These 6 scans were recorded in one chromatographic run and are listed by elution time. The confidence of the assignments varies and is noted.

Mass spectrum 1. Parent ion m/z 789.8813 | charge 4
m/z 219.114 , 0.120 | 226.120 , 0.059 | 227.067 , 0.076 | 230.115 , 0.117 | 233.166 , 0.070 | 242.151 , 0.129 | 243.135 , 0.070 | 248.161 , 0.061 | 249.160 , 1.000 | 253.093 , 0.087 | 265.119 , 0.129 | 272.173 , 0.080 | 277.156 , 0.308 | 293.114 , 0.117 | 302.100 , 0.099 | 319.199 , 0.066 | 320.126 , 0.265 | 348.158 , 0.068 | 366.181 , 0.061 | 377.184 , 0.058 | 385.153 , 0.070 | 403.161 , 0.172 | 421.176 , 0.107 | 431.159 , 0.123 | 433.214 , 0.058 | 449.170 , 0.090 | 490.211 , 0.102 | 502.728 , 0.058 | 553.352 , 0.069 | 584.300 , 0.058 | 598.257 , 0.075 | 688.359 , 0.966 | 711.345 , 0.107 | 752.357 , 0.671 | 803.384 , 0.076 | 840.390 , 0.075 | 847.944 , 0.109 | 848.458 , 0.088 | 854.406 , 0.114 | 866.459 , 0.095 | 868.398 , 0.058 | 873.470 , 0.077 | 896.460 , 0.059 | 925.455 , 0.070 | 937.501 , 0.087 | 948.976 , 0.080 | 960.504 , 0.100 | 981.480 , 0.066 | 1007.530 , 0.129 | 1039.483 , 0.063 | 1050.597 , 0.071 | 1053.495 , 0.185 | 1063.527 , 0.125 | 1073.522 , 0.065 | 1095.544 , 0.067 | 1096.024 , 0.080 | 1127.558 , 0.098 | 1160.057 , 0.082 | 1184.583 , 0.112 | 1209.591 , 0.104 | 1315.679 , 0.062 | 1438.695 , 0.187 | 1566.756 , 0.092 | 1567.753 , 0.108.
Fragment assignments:
752.357  y5
502.728  y7^2+ +HD
1095.544  y18^2+
277.156  b2 +LY
1567.753  b14
688.359  y5-CH4SO
1063.527  y18-CH4SO^2+
249.160  a2
302.100  int. EDG
320.126  int. DGF
366.181  int. DIH
433.214  int. DGFI
449.170  int. EDGF
Proposed peptide: LYEDGFIQTQSDGLSRLDIHDPWFM(+15.99)R via the M+1 peak
Estimated probability: 0.50
Could also be: LYEDGFIQTQ(+0.98)SDGLSRLDIHDPWFM(+15.99)R (prob. 0.05)

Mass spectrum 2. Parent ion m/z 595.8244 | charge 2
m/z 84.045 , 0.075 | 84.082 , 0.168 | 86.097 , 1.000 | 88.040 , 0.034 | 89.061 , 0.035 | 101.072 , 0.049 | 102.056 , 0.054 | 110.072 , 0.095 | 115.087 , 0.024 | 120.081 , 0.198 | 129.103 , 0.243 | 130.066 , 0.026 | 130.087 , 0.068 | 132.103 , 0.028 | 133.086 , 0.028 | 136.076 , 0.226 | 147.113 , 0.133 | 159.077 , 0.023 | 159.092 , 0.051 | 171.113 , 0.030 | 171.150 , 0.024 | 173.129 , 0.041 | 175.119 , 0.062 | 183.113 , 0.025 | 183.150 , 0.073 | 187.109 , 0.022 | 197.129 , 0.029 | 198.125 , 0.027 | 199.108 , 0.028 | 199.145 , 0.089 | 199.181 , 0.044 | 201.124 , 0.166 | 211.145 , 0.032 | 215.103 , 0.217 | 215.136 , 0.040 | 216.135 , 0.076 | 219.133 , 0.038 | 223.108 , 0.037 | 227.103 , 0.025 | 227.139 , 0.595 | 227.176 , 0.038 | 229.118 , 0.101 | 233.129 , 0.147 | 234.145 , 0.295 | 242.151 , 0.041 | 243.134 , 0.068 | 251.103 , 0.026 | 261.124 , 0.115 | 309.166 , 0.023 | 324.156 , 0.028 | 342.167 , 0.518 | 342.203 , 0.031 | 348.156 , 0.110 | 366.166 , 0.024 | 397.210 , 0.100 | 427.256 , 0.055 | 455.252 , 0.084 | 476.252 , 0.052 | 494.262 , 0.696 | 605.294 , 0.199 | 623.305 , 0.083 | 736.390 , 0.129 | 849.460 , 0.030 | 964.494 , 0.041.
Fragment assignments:
147.113  y1 +K
234.145  y2 +S
397.210  y3 +Y
494.262  y4 +P
623.305  y5 +E
736.390  y6 +L
964.494  y8 +DL
227.139  b2 +(+27.99)-VV
342.167  b3 +D
455.252  b4 +L
129.103  y1-H2O
130.087  y1-NH3
216.135  y2-H2O
476.252  y4-H2O
605.294  y5-H2O
324.156  b3-H2O
199.145  a2
427.256  a4
187.109  int. VD-CO
199.108  int. EP-CO
199.181  int. LL-CO
201.124  int. DL-CO
215.103  int. VD
223.108  int. YS-CO
227.103  int. EP
227.176  int. LL
229.118  int. DL
233.129  int. PY-CO
243.134  int. LE
251.103  int. YS
261.124  int. PY
342.203  int. DLL
348.156  int. PYS
84.045  Imm-E-H2O
84.082  Imm-K-NH3
86.097  Imm-L/I
88.040  Imm-D
102.056  Imm-E
136.076  Imm-Y
Proposed peptide: (+27.99)-VVDLLEPYSK
Estimated probability: 0.90
Modified residues: formylation on the N-terminus | Monoisotopic mass: 1189.6231 Da | Explained intensity: 85% | Bond coverage: 8 of 9 | Residues the ladder does not order: V1-V2

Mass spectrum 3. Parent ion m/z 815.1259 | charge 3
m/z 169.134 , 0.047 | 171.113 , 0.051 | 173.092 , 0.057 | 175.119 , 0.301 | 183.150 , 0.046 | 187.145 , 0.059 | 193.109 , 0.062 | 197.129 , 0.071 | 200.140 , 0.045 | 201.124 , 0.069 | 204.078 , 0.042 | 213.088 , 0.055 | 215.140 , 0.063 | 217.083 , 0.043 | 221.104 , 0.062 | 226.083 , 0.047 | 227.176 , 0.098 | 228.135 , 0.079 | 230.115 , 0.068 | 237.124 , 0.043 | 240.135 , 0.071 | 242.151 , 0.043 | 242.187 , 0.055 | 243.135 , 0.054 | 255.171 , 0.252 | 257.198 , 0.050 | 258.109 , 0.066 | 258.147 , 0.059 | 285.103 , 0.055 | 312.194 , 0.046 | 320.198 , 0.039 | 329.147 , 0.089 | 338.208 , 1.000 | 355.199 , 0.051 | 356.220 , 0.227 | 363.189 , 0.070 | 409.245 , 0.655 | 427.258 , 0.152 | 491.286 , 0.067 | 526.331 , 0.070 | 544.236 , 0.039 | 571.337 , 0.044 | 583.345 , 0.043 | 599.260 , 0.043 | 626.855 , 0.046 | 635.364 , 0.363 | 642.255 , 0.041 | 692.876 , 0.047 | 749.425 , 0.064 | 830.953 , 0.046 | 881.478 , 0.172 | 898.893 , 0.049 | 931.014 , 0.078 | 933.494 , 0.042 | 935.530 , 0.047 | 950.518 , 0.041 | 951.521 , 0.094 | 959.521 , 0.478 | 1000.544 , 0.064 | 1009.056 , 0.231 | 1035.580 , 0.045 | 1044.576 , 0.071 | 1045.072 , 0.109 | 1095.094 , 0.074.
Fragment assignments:
175.119  y1 +R
635.364  y11^2+
692.876  y12^2+ +D
749.425  y13^2+ +L
830.953  y14^2+ +Y
881.478  y15^2+ +T
931.014  y16^2+ +V
959.521  y17^2+ +G
1009.056  y18^2+ +V
1044.576  y19^2+ +A
1095.094  y20^2+ +T
255.171  b2 +(+27.99)-LI
356.220  b3 +T
427.258  b4 +A
526.331  b5 +V
583.345  b6 +G
571.337  y5-NH3
626.855  y11-NH3^2+
950.518  y17-H2O^2+
1000.544  y18-NH3^2+
338.208  b3-H2O
409.245  b4-H2O
227.176  a2
171.113  int. AV
173.092  int. TA
187.145  int. IT-CO
197.129  int. IT-H2O
201.124  int. VT
215.140  int. IT
228.135  int. AVG
240.135  int. GVT-H2O
258.147  int. GVT
1045.072  y19^2+ M+1
Proposed peptide: (+27.99)-LITAVGVTYLDAFVNHLSAVRR
Estimated probability: 0.90
Modified residues: formylation on the N-terminus | Monoisotopic mass: 2442.3383 Da | Explained intensity: 76% | Bond coverage: 11 of 21 | Residues the ladder does not order: L1-I2, A12-R21

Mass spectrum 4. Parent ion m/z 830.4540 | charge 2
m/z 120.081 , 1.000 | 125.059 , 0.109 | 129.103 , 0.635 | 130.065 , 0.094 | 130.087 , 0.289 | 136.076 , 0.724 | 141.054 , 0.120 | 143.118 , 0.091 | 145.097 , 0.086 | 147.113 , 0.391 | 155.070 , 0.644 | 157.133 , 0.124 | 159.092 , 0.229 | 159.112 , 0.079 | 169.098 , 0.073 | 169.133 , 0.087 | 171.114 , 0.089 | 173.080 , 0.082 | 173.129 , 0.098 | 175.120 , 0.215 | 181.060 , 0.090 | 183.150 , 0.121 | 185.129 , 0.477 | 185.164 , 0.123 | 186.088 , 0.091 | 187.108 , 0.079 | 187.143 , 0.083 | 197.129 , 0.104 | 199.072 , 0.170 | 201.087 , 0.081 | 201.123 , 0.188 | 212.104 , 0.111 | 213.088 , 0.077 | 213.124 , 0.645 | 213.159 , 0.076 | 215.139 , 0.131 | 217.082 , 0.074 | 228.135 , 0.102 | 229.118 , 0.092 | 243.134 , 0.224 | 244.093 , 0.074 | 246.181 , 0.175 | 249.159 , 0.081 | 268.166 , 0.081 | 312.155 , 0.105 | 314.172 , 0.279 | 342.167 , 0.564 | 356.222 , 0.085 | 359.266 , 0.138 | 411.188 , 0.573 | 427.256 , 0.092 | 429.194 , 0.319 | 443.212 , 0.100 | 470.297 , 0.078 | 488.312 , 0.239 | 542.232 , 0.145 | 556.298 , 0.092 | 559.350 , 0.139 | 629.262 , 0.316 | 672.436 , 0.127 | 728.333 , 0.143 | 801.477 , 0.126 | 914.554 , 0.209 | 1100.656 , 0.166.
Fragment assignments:
147.113  y1 +K
246.181  y2 +V
359.266  y3 +L
488.312  y4 +E
559.350  y5 +A
672.436  y6 +L
801.477  y7 +E
914.554  y8 +L
1100.656  y10 +SV
213.124  b2 +(+27.99)-AI
342.167  b3 +E
429.194  b4 +S
129.103  y1-H2O
130.087  y1-NH3
470.297  y4-H2O
411.188  b4-H2O
542.232  b5-H2O
629.262  b6-H2O
728.333  b7-H2O
185.129  a2
314.172  a3
159.112  int. SV-CO
169.098  int. SV-H2O
185.164  int. VL-CO
187.108  int. SV
199.072  int. ES-H2O
201.087  int. AE
213.159  int. VL
215.139  int. IE-CO
217.082  int. ES
243.134  int. IE
356.222  int. LEL
427.256  int. LELA
443.212  int. ELAE
Proposed peptide: (+27.99)-AIESMSVLELAELVK
Estimated probability: 0.90
Modified residues: formylation on the N-terminus | Monoisotopic mass: 1658.8801 Da | Explained intensity: 59% | Bond coverage: 12 of 14 | Residues the ladder does not order: A1-I2, S6-V7

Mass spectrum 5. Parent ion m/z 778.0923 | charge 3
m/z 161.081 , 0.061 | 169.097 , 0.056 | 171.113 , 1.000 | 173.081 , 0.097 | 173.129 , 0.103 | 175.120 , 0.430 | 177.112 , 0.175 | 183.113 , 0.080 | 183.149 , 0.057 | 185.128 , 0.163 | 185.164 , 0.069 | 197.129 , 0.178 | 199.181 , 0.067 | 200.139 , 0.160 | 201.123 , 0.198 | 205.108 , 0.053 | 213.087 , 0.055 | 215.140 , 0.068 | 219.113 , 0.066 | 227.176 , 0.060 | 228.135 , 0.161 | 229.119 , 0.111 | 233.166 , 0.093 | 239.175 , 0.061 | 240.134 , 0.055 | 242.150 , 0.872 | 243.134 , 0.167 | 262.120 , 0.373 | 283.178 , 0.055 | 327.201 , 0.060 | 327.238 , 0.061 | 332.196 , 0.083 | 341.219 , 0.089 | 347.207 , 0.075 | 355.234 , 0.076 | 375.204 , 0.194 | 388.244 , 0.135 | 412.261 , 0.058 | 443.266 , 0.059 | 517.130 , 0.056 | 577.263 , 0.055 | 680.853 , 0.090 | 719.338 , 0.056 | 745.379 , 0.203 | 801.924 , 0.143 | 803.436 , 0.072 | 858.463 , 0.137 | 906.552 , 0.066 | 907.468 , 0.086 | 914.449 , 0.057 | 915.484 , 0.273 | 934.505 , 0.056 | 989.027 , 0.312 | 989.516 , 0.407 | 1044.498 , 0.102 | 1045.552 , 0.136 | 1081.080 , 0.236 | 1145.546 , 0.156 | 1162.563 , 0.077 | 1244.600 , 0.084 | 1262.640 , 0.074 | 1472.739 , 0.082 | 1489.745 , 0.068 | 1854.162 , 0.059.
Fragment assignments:
175.120  y1 +R
388.244  y3 +GR
914.449  y7
1162.563  y9 +TF
680.853  y11^2+ +VV
1489.745  y12 +E
745.379  y12^2+
801.924  y13^2+ +I
858.463  y14^2+ +L
915.484  y15^2+ +N
989.027  y16^2+ +F
1045.552  y17^2+ +L
1081.080  y18^2+ +A
171.113  b2 +AV
242.150  b3 +A
355.234  b4 +L
1044.498  y8-NH3
1145.546  y9-NH3
1244.600  y10-NH3
327.238  a4
173.129  int. VT-CO
183.113  int. VT-H2O
185.128  int. AL
199.181  int. LI-CO
200.139  int. NL-CO
201.123  int. VT
215.140  int. IE-CO
227.176  int. LI
228.135  int. NL
229.119  int. EV
243.134  int. IE
262.120  int. FN
332.196  int. ALF
341.219  int. NLI
375.204  int. LFN
Proposed peptide: AVALFNLIEVVTFSYFEGRR via the M+1 peak
Estimated probability: 0.99
Modified residues: none | Monoisotopic mass: 2330.2423 Da | Explained intensity: 73% | Bond coverage: 12 of 19 | Residues the ladder does not order: A1-V2, T12-F13, S14-E17, G18-R19

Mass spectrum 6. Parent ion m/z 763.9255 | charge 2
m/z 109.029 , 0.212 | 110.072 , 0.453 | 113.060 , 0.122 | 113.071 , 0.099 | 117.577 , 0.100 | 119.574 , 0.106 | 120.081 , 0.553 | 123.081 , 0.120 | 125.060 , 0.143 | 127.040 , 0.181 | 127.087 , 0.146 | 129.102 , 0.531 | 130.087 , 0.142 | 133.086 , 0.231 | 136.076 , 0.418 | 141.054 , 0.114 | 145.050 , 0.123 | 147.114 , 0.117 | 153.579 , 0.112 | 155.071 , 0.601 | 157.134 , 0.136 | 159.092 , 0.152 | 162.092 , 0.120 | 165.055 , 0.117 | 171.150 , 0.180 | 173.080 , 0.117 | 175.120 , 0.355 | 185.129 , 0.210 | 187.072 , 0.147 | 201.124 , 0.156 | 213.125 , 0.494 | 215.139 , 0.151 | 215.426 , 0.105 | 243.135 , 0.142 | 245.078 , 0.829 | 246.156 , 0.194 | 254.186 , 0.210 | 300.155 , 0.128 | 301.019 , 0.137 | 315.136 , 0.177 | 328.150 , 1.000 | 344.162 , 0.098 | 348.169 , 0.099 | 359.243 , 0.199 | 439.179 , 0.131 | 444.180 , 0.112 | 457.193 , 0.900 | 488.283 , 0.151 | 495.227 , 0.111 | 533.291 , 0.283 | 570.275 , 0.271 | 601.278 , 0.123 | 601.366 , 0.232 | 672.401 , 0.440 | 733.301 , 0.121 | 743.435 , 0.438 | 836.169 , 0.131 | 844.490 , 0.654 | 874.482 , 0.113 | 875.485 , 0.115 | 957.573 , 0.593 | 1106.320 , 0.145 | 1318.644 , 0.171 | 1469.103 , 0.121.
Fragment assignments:
175.120  y1 +R
246.156  y2 +A
359.243  y3 +L
488.283  y4 +E
601.366  y5 +L
672.401  y6 +A
743.435  y7 +A
844.490  y8 +T
957.573  y9 +L
213.125  b2 +(+27.99)-LA
328.150  b3 +D
457.193  b4 +E
570.275  b5 +L
439.179  b4-H2O
185.129  a2
300.155  a3
187.072  int. AD
215.139  int. LT
243.135  int. EL
245.078  int. DE
Proposed peptide: (+27.99)-LADELLTAALELAR
Estimated probability: 0.80

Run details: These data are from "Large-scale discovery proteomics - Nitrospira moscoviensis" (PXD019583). The sample derives from Nitrospira moscoviensis. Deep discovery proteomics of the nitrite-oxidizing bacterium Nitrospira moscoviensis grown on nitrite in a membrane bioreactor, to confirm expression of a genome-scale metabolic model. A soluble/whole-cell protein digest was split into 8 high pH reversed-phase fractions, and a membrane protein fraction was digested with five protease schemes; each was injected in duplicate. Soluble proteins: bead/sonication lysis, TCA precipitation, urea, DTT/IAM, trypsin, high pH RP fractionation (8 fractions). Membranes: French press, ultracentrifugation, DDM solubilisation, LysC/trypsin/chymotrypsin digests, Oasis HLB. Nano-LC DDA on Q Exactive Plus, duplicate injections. Conditions of this sample: strain: M-1; genome: NZ_CP011801.1; material: cells; medium: NOB mineral salts medium with nitrite; setting: membrane bioreactor, steady state; extract: membrane protein fraction (DDM solubilised). Digestion enzyme: trypsin.